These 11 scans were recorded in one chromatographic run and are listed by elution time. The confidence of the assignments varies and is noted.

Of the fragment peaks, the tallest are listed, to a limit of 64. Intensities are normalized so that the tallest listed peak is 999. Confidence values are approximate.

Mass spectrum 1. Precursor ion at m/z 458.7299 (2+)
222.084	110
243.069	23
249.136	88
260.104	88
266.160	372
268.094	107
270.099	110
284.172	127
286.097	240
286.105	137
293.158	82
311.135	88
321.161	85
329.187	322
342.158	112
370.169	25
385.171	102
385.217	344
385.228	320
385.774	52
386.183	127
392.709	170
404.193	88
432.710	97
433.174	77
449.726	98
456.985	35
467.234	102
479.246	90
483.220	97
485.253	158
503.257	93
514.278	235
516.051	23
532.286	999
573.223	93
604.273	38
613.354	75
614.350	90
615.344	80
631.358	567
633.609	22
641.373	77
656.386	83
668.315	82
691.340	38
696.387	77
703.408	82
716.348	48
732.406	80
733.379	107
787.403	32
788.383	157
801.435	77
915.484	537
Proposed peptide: DS[Dehydrated]TVFTHK
Confidence: 55%
Alternatives: D[Dehydrated]STVFTHK (prob. 20%); DST[Dehydrated]VFTHK (prob. 15%)
Same sequence; the site is what is uncertain.
Annotation, assuming the first: 266.160 is y2-H2O; 268.094 is b3-H2O; 284.172 is y2; 286.105 is b3; 385.171 is b4; 385.217 is y3; 386.183 is internal FTH; 392.709 is y7-NH3++; 449.726 is precursor-H2O++; 485.253 is internal VFTH; 514.278 is y4-H2O; 532.286 is y4; 613.354 is y5-H2O; 631.358 is y5; 732.406 is y6; 801.435 is y7

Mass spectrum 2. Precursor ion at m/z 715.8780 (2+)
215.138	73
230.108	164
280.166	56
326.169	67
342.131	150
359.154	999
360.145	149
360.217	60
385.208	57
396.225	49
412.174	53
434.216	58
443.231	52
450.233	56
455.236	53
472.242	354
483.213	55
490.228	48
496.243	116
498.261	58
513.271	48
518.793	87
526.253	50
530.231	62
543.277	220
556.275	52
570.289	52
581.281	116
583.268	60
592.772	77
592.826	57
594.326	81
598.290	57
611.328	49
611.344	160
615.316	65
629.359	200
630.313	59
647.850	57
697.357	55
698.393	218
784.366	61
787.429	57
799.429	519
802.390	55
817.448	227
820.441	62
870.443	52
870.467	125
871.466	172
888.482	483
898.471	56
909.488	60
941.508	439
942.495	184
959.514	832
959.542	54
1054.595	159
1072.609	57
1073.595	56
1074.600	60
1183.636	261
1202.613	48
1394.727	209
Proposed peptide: TQEIAATSST[Dehydrated]VNVK
Confidence: 20%
Alternatives: TQEIAATSS[Dehydrated]TVNVK (prob. 15%)
Same sequence; the site is what is uncertain.
Annotation, assuming the first: 342.131 is b3-NH3; 359.154 is b3; 385.208 is internal EIAA; 396.225 is internal T[Dehydrated]VNV; 472.242 is b4; 526.253 is b5-NH3; 543.277 is b5; 611.344 is y6-H2O; 629.359 is y6; 697.357 is b7-H2O; 698.393 is y7-H2O; 799.429 is y8-H2O; 802.390 is b8; 817.448 is y8; 870.467 is y9-H2O; 871.466 is y9-NH3; 888.482 is y9; 941.508 is y10-H2O; 942.495 is y10-NH3; 959.514 is y10; 1054.595 is y11-H2O; 1072.609 is y11; 1183.636 is y12-H2O

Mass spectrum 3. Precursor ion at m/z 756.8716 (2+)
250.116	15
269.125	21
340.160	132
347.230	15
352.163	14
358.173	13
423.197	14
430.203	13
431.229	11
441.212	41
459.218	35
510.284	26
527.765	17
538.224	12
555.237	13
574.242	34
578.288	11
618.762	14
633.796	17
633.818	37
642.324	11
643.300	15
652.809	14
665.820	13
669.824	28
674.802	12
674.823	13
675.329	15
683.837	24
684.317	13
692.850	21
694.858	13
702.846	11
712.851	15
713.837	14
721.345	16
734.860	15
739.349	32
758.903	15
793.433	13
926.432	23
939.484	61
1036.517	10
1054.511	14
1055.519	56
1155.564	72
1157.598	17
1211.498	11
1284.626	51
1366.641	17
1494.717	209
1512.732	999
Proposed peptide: AGTQTDFD[Dehydrated]GKYSIK
Confidence: 75%
Alternatives: AGTQTD[Dehydrated]FDGKYSIK (prob. 10%)
Same sequence; the site is what is uncertain.
Annotation, assuming the first: 340.160 is b4-H2O; 347.230 is y3; 358.173 is b4; 441.212 is b5-H2O; 459.218 is b5; 510.284 is y4; 527.765 is y9++; 574.242 is b6; 578.288 is y10++; 618.762 is b12-NH3++; 633.796 is y11-NH3++; 642.324 is y11++; 674.802 is b13-H2O++; 683.837 is y12-H2O++; 684.317 is y12-NH3++; 692.850 is y12++; 712.851 is y13-NH3++; 721.345 is y13++; 939.484 is y8; 1036.517 is y9-H2O; 1054.511 is y9; 1155.564 is y10; 1366.641 is b13; 1512.732 is precursor

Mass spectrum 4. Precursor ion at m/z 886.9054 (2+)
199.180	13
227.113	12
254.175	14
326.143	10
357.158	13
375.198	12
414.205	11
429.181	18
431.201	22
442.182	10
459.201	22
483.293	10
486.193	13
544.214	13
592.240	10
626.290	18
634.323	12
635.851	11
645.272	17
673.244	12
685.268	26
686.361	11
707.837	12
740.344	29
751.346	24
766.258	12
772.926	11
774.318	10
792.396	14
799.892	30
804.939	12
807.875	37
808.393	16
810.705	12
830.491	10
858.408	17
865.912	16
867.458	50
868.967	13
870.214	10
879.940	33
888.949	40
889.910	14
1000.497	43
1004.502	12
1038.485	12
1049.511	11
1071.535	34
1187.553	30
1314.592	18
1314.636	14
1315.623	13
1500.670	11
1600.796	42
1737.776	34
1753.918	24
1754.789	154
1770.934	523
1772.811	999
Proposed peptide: GTNWQDAIFNNHAQ[Deamidated]R
Confidence: 80%
Alternatives: GTNWQDAIFNN[Deamidated]HAQR (prob. 5%)
Same sequence; the site is what is uncertain.
Annotation, assuming the first: 375.198 is y3; 431.201 is a4; 459.201 is b4; 626.290 is y5; 685.268 is b6-NH3; 740.344 is y6; 807.875 is y13++; 858.408 is y14++; 1000.497 is y8; 1071.535 is y9; 1314.636 is y11; 1500.670 is y12; 1772.811 is precursor

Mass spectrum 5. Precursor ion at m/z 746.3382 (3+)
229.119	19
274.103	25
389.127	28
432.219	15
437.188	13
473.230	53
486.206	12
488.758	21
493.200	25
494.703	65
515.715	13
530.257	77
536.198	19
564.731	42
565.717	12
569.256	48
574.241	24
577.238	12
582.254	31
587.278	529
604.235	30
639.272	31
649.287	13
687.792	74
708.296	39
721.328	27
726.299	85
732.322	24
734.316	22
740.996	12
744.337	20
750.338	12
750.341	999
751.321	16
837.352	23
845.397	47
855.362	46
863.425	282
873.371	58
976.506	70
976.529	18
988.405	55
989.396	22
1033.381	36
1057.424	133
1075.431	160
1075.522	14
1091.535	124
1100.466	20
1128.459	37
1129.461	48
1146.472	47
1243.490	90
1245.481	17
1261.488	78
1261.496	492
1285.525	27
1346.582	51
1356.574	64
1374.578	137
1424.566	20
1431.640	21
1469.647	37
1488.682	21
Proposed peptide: LDHSEGSFDSADLIYGGDT[Dehydrated]QK
Confidence: 60%
Alternatives: LDHSEGSFDSADLIYGGD[Dehydrated]TQK (prob. 30%)
Same sequence; the site is what is uncertain.
Annotation, assuming the first: 229.119 is b2; 274.103 is internal SEG; 389.127 is internal DSAD; 432.219 is y8++; 437.188 is b8++; 473.230 is y4; 488.758 is y9++; 494.703 is b9++; 530.257 is y5; 564.731 is b11-H2O++; 582.254 is b5; 587.278 is y6; 639.272 is b6; 687.792 is b13++; 708.296 is b7-H2O; 726.299 is b7; 732.322 is y7-H2O; 744.337 is b14++; 750.341 is y7; 855.362 is b8-H2O; 863.425 is y8; 873.371 is b8; 976.506 is y9; 988.405 is b9; 1057.424 is b10-H2O; 1075.431 is b10; 1091.535 is y10; 1128.459 is b11-H2O; 1129.461 is b11-H2O isotope; 1146.472 is b11; 1243.490 is b12-H2O; 1261.496 is b12; 1346.582 is a13; 1356.574 is b13-H2O; 1374.578 is b13; 1469.647 is b14-H2O

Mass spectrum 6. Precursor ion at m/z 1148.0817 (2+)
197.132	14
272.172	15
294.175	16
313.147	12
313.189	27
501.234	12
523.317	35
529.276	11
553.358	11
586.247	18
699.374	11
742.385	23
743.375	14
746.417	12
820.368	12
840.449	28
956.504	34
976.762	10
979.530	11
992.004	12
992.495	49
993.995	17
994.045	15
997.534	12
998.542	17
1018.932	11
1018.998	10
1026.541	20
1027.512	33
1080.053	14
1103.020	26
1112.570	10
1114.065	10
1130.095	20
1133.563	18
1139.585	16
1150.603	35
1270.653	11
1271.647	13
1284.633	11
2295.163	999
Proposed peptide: AGIAPLTTDGVN[Deamidated]ASAGGVQINDPR
Confidence: 65%
Alternatives: n/a
Annotation: 272.172 is y2; 313.189 is b4; 501.234 is y4; 523.317 is b6; 742.385 is y6; 840.449 is b9; 992.004 is y20++; 1018.998 is y21-NH3++; 1026.541 is y10; 1027.512 is y21++; 1112.570 is y23++; 1139.585 is precursor-NH3++; 2295.163 is precursor

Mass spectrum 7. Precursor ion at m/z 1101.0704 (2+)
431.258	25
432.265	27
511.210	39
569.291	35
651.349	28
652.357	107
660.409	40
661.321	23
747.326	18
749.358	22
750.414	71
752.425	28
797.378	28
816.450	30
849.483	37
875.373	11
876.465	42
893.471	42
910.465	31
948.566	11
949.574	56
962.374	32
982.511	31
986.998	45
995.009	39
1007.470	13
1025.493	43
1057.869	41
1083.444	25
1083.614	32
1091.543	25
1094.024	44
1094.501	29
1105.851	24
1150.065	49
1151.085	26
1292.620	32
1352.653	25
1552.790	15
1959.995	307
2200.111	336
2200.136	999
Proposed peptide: LQPESQNLN[Deamidated]EVVVVGYGVQK
Confidence: 90%
Alternatives: n/a
PTMs: deamidation on N9 | Theoretical neutral mass: 2200.1376 Da | Cleavages seen: 9 of 19 | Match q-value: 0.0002
Annotation: 431.258 is y4; 651.349 is y6; 750.414 is y7; 797.378 is b7; 849.483 is y8; 910.465 is b8; 948.566 is y9; 1007.470 is b9-H2O; 1025.493 is b9; 1352.653 is b12; 1959.995 is y18

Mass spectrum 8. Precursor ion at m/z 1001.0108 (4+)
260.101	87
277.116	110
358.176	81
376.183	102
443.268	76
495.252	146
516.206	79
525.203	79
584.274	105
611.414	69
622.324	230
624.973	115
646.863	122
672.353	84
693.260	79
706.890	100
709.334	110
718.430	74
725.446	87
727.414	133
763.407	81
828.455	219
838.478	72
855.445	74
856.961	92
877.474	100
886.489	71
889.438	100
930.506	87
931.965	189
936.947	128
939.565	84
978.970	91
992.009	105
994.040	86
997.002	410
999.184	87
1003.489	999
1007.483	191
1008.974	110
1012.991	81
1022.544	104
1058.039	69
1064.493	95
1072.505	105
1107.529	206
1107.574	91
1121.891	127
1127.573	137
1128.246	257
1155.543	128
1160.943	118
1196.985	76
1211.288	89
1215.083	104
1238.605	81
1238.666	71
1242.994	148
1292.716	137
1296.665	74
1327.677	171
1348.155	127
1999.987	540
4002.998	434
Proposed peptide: EFVFVNNGTKPLIITNAQGSC[Carbamidomethyl]GC[Carbamidomethyl]TVPTSPKEPIAPGAK picked at isotope +1
Confidence: 35%
Alternatives: EFVFVNN[Deamidated]GTKPLIITNAQGSC[Carbamidomethyl]GC[Carbamidomethyl]TVPTSPKEPIAPGAK (prob. 10%); EFVFVNNGTKPLIITNAQ[Deamidated]GSC[Carbamidomethyl]GC[Carbamidomethyl]TVPTSPKEPIAPGAK (prob. 10%)
Annotation, assuming the first: 277.116 is b2; 358.176 is b3-H2O; 376.183 is b3; 443.268 is y5; 622.324 is b5; 646.863 is y13++; 828.455 is b15-H2O++; 855.445 is y17++; 889.438 is b8-H2O; 978.970 is y19++; 994.040 is b18++; 1007.483 is y20++; 1022.544 is b19++; 1155.543 is y23-NH3++; 1292.716 is y13; 1327.677 is y26++

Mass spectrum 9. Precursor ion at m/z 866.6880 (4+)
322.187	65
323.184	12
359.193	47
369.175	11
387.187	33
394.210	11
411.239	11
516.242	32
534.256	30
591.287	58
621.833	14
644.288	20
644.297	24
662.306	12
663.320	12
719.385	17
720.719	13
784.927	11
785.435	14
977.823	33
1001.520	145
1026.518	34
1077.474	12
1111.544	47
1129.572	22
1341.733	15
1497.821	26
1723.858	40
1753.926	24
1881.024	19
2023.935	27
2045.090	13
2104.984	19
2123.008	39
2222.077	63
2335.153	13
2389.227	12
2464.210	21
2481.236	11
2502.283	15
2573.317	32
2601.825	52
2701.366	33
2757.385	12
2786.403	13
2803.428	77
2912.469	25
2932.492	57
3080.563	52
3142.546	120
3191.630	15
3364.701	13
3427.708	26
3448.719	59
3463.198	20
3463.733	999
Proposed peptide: TN[Deamidated]GIFQTQADIDNYKNAAGVVIQPNAKPGDFR
Confidence: 95%
Alternatives: n/a
PTMs: deamidation on N2 | Theoretical neutral mass: 3462.7168 Da | Cleavages seen: 19 of 31 | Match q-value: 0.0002
Annotation: 322.187 is y2; 359.193 is a4; 369.175 is b4-H2O; 387.187 is b4; 516.242 is b5-H2O; 534.256 is b5; 591.287 is y5; 621.833 is y11++; 644.297 is b6-H2O; 662.306 is b6; 719.385 is y6; 784.927 is y15++; 785.435 is y15++ isotope; 1001.520 is y9; 1026.518 is y28+++; 1077.474 is b10; 1111.544 is b21++; 1129.572 is y10; 1341.733 is y12; 1497.821 is y14; 1753.926 is y17; 2023.935 is b19; 2045.090 is y19; 2104.984 is b20-H2O; 2123.008 is b20; 2222.077 is b21; 2335.153 is b22; 2502.283 is y23; 2573.317 is y24; 2701.366 is y25; 2912.469 is y27-H2O; 3142.546 is b30; 3463.733 is precursor

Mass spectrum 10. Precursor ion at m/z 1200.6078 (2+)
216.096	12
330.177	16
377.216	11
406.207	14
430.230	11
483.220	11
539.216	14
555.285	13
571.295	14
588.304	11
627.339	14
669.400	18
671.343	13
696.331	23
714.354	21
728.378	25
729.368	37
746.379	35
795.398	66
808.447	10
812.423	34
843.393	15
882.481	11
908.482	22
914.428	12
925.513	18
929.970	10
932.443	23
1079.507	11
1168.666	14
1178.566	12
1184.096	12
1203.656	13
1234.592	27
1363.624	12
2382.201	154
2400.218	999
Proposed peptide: unknown

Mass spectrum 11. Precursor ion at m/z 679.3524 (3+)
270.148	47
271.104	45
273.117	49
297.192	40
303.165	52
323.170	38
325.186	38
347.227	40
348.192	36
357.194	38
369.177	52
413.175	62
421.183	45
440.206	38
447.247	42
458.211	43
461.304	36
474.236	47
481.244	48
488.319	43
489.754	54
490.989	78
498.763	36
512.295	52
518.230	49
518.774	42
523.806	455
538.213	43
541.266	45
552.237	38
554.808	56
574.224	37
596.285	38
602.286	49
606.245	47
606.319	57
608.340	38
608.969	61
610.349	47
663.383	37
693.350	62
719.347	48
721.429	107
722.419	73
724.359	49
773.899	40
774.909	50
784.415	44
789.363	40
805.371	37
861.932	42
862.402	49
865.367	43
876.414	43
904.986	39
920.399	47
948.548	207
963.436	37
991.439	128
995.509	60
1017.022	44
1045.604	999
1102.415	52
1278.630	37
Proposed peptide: GGSASIFANN[Deamidated]APGGIINFISK
Confidence: 65%
Alternatives: GGSASIFAN[Deamidated]NAPGGIINFISK (prob. 20%)
Same sequence; the site is what is uncertain.
Annotation, assuming the first: 273.117 is b4; 325.186 is internal PGGI; 347.227 is y3; 348.192 is internal SIF; 602.286 is b7-H2O; 608.340 is y5; 721.429 is y6; 773.899 is y15-NH3++; 805.371 is b9; 920.399 is b10; 948.548 is y9; 991.439 is b11; 1045.604 is y10

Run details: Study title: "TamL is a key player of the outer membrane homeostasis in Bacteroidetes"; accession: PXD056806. Organism(s): Flavobacterium johnsoniae. Conditions of this sample: medium: CYE medium. The peptides result from digestion with trypsin. Analysis was carried out on timsTOF Pro.